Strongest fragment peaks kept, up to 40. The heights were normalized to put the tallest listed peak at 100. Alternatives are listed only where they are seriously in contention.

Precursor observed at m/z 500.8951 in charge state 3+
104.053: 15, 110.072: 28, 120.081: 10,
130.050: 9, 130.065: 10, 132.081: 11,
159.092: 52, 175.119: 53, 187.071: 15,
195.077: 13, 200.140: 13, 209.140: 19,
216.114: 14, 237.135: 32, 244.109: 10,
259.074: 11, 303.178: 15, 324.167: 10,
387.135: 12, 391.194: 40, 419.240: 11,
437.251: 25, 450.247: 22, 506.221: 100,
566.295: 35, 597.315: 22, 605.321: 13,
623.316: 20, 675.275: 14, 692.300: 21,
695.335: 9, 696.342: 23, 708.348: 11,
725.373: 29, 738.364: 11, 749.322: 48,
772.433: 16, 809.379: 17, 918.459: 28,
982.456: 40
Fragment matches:
m/z 175.119: y1
m/z 391.194: y3
m/z 506.221: y4
m/z 692.300: y5
m/z 749.322: y6
m/z 237.135: b2
m/z 324.167: b3
m/z 437.251: b4
m/z 566.295: b5
m/z 623.316: b6
m/z 809.379: b8
m/z 675.275: y5-NH3
m/z 419.240: b4-H2O
m/z 209.140: a2
m/z 187.071: int. EG
m/z 216.114: int. GW-CO
m/z 244.109: int. GW
m/z 110.072: imm H
m/z 159.092: imm W
Ranking:
1) HVSLEGEGWDTDR: 0.99
Mods: none; Molecular formula: C63H93N19O24; Share of listed intensity explained: 62%; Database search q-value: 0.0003

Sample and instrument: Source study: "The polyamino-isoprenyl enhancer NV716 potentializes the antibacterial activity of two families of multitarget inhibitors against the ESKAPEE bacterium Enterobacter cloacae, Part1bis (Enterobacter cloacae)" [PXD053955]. Sample species: Enterobacter cloacae. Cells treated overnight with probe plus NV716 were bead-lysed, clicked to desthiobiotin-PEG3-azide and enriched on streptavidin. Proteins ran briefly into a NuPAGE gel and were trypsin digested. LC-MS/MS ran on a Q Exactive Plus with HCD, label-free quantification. The sample: strain: ATCC 23355; material: cell lysate; extract: streptavidin enrichment of click-labelled proteins. Proteolysis: trypsin. Recorded on Q Exactive Plus. Processing: isotope clusters collapsed and converted to charge 1; other peaks left as measured.